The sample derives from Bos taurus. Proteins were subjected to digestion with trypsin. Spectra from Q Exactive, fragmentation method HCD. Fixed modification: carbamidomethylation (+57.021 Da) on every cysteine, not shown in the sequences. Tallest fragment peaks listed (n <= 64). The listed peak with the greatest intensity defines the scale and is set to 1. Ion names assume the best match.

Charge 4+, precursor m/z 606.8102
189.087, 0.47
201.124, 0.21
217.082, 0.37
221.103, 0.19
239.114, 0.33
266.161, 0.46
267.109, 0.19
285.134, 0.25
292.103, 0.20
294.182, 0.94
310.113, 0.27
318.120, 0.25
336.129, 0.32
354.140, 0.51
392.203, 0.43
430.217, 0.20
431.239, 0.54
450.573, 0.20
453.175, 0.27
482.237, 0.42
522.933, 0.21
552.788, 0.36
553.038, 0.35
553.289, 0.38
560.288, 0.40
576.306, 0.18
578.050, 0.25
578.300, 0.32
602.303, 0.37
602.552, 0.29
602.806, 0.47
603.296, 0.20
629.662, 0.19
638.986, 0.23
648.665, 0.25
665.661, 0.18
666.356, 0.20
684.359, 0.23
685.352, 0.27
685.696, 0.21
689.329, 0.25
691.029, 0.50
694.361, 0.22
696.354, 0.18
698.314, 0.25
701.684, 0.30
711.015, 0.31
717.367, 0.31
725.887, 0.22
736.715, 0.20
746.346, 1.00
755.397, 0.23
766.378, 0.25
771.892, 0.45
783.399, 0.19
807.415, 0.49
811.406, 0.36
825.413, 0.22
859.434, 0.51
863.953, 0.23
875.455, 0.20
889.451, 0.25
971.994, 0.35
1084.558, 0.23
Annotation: 746.346: y6 | 294.182: y2 | 431.239: y3 | 859.434: y7 | 354.140: b3 | 691.029: y17 3+ | 807.415: y13 2+ | 189.087: a2 | 602.806: p-NH3 4+ isotope | 266.161: int HK | 771.892: y12 2+ | 482.237: b4 | 560.288: y4 | 553.289: y18 4+ 2nd isotope | 217.082: b2 | 602.303: p-H2O 4+ | 811.406: b7 | 552.788: y18 4+ | 971.994: y16 2+ | 553.038: y18 4+ isotope | 239.114: int TH | 336.129: b3-H2O | 578.300: y19 4+ isotope | 717.367: b12-NH3 2+ | 711.015: b18 3+ | 602.552: p-NH3 4+ | 453.175: int GEEH | 285.134: b5 2+ | 698.314: b6 | 689.329: y5 | 578.050: y19 4+ | 1084.558: y9-H2O | 863.953: y14 2+ | 725.887: b12 2+ | 694.361: y11-H2O 2+ | 430.217: y7 2+ | 736.715: y18 3+ | 783.399: b13 2+ | 267.109: int EH | 221.103: int TH-H2O | 576.306: y14 3+
Candidates, best first:
1. DTHKSEIAHRFKDLGEEHFK (prob. 0.99)
Formula: C107H162N32O33 | Error: +5.6 ppm | Intensity explained: 73% | Cleavages seen: 15 of 19 | From protein: Albumin (ALB, P02769) | Protein's organism: Bos taurus | Measured neutral mass: 2423.212 Da | Stretches of unproven order: H9-K12, F19-K20